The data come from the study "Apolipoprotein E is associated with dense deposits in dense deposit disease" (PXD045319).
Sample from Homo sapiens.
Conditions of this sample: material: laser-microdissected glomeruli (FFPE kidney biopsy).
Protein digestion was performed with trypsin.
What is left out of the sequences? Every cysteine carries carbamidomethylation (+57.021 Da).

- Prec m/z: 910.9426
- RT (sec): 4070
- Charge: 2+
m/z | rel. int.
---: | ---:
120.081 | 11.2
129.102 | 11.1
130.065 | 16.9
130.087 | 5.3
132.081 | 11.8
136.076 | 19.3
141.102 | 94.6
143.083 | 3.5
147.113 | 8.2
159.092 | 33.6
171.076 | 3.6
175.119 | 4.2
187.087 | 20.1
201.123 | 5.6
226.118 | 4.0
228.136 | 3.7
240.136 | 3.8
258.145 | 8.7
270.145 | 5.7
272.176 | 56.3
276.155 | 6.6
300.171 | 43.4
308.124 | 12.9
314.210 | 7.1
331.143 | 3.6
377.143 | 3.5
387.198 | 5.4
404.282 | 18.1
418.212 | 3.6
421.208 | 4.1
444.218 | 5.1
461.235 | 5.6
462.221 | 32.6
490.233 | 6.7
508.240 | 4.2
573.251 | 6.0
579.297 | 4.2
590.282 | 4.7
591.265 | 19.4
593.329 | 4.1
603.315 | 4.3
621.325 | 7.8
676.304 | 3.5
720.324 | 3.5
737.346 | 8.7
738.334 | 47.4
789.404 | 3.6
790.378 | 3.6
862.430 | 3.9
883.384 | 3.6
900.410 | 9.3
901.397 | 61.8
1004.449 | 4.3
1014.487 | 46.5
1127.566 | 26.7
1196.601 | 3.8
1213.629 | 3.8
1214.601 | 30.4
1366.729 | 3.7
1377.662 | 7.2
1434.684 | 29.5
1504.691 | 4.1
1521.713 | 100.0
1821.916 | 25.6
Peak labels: 147.113 is y_1 +K | 276.155 is y_2 +E | 462.221 is y_4 +GQ[+0.9840] | 591.265 is y_5 +E | 738.334 is y_6 +F | 901.397 is y_7 +Y | 1014.487 is y_8 +L | 1127.566 is y_9 +L | 1214.601 is y_10 +S | 1377.662 is y_11 +Y | 1434.684 is y_12 +G | 1521.713 is y_13 +S | 300.171 is b_2 +LW | 129.102 is y_1-H2O | 130.087 is y_1-NH3 | 258.145 is y_2-H2O | 573.251 is y_5-H2O | 720.324 is y_6-H2O | 883.384 is y_7-H2O | 1196.601 is y_10-H2O | 1504.691 is y_13-NH3 | 676.304 is b_6-H2O | 789.404 is b_7-H2O | 272.176 is a_2 | 201.123 is internal SL | 308.124 is internal SGY | 314.210 is internal SLL | 331.143 is internal WSG | 421.208 is internal GYSL | 120.081 is Imm-F | 136.076 is Imm-Y | 159.092 is Imm-W
Likeliest peptide: LWSGYSLLYFEGQ[+0.9840]EK
Confidence: 98%
Also possible: none found
Modifications: deamidation on Q13
Molecular formula: C87H121N17O26
Precursor error: +2.1 ppm
Bonds covered: 12 of 14
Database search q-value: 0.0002
Measured neutral mass: 1819.871 Da
Order not shown by the fragments: L1-W2, G12-Q13